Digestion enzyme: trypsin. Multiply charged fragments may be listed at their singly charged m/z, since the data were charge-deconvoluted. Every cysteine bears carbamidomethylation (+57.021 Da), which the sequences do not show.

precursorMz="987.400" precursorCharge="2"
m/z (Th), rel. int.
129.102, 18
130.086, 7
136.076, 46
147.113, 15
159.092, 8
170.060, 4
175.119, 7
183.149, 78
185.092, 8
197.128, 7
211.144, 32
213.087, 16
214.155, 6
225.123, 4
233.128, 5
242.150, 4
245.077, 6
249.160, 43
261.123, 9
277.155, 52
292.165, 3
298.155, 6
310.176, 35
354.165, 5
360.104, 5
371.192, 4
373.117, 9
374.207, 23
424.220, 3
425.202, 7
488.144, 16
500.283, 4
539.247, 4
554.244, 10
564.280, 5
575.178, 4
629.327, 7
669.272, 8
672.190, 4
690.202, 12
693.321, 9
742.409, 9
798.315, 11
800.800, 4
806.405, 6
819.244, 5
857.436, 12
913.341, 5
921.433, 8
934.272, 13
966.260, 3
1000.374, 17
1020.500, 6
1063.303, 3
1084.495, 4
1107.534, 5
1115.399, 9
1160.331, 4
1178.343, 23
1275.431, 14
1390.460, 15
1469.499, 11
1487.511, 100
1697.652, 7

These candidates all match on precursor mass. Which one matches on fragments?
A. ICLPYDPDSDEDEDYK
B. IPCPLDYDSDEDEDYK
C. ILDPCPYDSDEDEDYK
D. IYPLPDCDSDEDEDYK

D, that is, IYPLPDCDSDEDEDYK. Matched b and y fragment ions: 9 for A, 10 for B, 9 for C and 16 for D.

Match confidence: high
Peaks accounted for:
* 129.102 = y1-H2O
* 130.086 = y1-NH3
* 136.076 = immonium Y
* 147.113 = y1
* 183.149 = int PL-CO
* 185.092 = int PD-CO
* 211.144 = int PL
* 213.087 = int PD
* 233.128 = int YP-CO
* 245.077 = int DE
* 249.160 = a2
* 261.123 = int YP
* 277.155 = b2
* 292.165 = y2-H2O
* 310.176 = y2
* 360.104 = int DED
* 373.117 = int PDC
* 374.207 = b3
* 425.202 = y3
* 488.144 = int PDCD
* 554.244 = y4
* 575.178 = int PDCDS
* 669.272 = y5
* 690.202 = int PDCDSD
* 798.315 = y6
* 800.800 = y13^2
* 913.341 = y7
* 1000.374 = y8
* 1115.399 = y9
* 1275.431 = y10
* 1390.460 = y11
* 1469.499 = y12-H2O
* 1487.511 = y12
* 1697.652 = y14